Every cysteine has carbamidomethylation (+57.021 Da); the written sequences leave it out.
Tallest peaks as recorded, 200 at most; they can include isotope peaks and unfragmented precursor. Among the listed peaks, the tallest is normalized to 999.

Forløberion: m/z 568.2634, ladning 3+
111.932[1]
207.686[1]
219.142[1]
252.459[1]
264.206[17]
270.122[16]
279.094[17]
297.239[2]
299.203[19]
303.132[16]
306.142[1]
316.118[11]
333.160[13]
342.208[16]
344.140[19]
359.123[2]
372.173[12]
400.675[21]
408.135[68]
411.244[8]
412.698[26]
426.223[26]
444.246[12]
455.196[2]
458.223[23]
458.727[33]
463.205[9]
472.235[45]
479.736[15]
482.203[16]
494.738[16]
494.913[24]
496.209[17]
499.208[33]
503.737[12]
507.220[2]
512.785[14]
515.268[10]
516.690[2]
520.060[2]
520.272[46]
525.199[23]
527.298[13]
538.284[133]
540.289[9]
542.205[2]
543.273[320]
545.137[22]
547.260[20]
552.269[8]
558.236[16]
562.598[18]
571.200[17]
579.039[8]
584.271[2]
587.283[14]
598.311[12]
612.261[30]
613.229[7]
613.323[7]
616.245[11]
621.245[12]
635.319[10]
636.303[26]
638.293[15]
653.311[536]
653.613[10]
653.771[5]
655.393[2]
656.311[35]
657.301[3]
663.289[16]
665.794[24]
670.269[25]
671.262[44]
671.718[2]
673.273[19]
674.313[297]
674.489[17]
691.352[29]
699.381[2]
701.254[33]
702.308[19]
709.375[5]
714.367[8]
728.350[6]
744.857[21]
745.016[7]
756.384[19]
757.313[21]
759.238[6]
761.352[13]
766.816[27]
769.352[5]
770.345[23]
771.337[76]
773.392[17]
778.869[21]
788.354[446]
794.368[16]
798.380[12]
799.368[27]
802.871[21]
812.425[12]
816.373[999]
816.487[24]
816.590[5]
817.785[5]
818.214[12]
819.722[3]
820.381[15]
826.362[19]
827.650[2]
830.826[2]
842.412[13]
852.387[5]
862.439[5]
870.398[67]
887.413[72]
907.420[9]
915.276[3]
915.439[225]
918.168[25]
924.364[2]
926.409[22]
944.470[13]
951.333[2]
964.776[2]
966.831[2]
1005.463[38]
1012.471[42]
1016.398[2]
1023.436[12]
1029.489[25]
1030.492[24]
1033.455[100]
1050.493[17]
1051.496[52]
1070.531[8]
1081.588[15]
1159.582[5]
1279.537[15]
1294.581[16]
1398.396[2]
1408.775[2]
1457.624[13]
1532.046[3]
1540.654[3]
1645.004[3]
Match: KVDEAMNVYDEYVK 99%
Mods: none; Molecular formula: C75H115N17O26S; Calculated mass: 1701.7920 Da; Bonds covered: 8 of 13; Protein: Polyadenylate-binding protein (PDIGIT_LOCUS3702, A0A9W4U8A2); Taxon: Periconia digitata; Residues whose order the peaks leave open: K1-E4, E11-Y12, V13-K14
Peak labels:
m/z 279.094: internal YD
m/z 344.140: internal VDE
m/z 408.135: internal YDE
m/z 444.246: a4
m/z 458.223: y7 2+
m/z 472.235: b4
m/z 520.272: y4-H2O
m/z 538.284: y4
m/z 543.273: b5
m/z 562.598: precursor-NH3 3+
m/z 571.200: internal YDEY
m/z 653.311: y5
m/z 656.311: b6-H2O
m/z 674.313: b6
m/z 770.345: b7-H2O
m/z 771.337: b7-NH3
m/z 788.354: b7
m/z 816.373: y6
m/z 870.398: b8-NH3
m/z 887.413: b8
m/z 915.439: y7
m/z 1029.489: y8
m/z 1030.492: y8 M+1
m/z 1033.455: b9-NH3
m/z 1050.493: b9
m/z 1457.624: b12

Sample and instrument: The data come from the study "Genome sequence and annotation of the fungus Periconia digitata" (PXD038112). The sample derives from Periconia digitata. Conditions of this sample: strain: Y3 (CNCM I-4278); material: mycelium. Cleavage enzyme: trypsin. Spectra from timsTOF Pro.